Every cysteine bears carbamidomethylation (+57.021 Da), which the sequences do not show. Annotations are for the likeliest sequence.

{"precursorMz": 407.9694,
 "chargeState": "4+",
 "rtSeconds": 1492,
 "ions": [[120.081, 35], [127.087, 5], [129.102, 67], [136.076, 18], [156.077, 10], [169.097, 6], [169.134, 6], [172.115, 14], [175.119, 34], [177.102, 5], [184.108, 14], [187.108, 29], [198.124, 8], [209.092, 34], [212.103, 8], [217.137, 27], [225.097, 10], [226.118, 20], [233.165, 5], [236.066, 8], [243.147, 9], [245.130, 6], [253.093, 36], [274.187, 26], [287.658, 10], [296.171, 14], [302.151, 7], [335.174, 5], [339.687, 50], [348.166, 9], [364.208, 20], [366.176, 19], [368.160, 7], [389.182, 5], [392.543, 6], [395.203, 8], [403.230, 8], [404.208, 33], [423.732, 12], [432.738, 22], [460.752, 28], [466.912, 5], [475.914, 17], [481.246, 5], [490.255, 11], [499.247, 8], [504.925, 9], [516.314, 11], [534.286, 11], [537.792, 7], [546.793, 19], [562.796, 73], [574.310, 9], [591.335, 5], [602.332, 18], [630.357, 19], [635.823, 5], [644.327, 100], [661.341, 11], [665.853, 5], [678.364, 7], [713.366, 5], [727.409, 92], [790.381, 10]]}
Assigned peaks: 175.12 y1, 591.34 y4, 296.17 y4²⁺, 678.36 y5, 339.69 y5²⁺, 404.21 y6²⁺, 460.75 y7²⁺, 534.29 y8²⁺, 562.80 y9²⁺, 644.33 y10²⁺, 574.31 y4-NH3, 287.66 y4-NH3²⁺, 661.34 y5-NH3, 790.38 y6-NH3, 395.20 y6-H2O²⁺, 368.16 internal YGF, 481.25 internal YGFI, 120.08 immonium F, 136.08 immonium Y
First choice: VNKYGFIESPYRR
Reliability: 0.99
Modified residues: none
Chemical formula: C75H113N21O20
Theoretical neutral mass: 1627.8471 Da
Precursor error: +0.9 ppm
Share of listed intensity explained: 40%
Bonds covered: 8 of 12
From protein: DNA-directed RNA polymerase subunit beta (rpoB, B8GZW7)
Protein positions: 589-601
Order taken from the database: V1-K3, P10-R12
Probably mixed in: MLDHPNIEVR [z=3] - 245.13 b2, 274.19 y2, 403.23 y3, 516.31 y4, 630.36 y5, 727.41 y6

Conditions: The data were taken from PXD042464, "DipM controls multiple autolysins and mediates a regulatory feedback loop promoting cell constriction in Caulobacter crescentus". The sample is from Caulobacter vibrioides. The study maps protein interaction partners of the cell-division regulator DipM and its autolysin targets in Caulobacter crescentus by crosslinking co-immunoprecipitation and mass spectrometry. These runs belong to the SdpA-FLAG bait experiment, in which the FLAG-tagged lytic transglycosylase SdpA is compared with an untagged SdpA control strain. Sample conditions: strain: NA1000 derivative; material: cells; extract: anti-FLAG co-immunoprecipitation after formaldehyde crosslinking. Proteolysis: trypsin. The spectra come from Q Exactive Plus, and fragmentation was by HCD.